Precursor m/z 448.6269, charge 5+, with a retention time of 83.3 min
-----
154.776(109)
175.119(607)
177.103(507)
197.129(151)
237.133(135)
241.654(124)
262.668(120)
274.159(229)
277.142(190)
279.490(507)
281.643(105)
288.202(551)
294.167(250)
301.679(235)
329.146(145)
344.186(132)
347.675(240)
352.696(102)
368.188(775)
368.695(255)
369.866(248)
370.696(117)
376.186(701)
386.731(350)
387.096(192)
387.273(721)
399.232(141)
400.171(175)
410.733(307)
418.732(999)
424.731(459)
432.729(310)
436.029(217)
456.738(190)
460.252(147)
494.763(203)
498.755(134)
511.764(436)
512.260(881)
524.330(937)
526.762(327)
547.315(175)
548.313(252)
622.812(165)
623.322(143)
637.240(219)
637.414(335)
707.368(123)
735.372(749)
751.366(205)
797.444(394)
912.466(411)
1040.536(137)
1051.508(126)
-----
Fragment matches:
| m/z | ion |
|---|---|
| 175.119 | y1 +R |
| 288.202 | y2 +L |
| 387.273 | y3 +V |
| 524.330 | y4 +H |
| 262.668 | y4++ |
| 637.414 | y5 +L |
| 797.444 | y6 +C(cam) |
| 399.232 | y6++ |
| 912.466 | y7 +D |
| 456.738 | y7++ |
| 1040.536 | y8 +Q |
| 622.812 | y10++ +GF |
| 1051.508 | y18++ |
| 294.167 | b2 +HR |
| 547.315 | b5 +PVG |
| 274.159 | b5++ |
| 735.372 | b7 +MG |
| 368.188 | b7++ |
| 424.731 | b8++ +I |
| 526.762 | b10++ +M(ox)G |
| 511.764 | y8-H2O++ |
| 512.260 | y8-NH3++ |
| 277.142 | b2-NH3 |
| 237.133 | b4-NH3++ |
| 197.129 | internal-PV |
Interpretation: HRPVGMGIM(ox)GFQDC(cam)LHVLR (tentative, 50%); HRPVGM(ox)GIMGFQDC(cam)LHVLR (tentative, 45%)
Protein's organism: Cupriavidus metallidurans

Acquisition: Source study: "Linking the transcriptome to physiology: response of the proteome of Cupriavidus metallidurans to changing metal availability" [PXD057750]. The sample analysed here came from Cupriavidus metallidurans CH34. Protease for the digest: trypsin. The measurements used Orbitrap Exploris 480 as the mass spectrometer and HCD for fragmentation.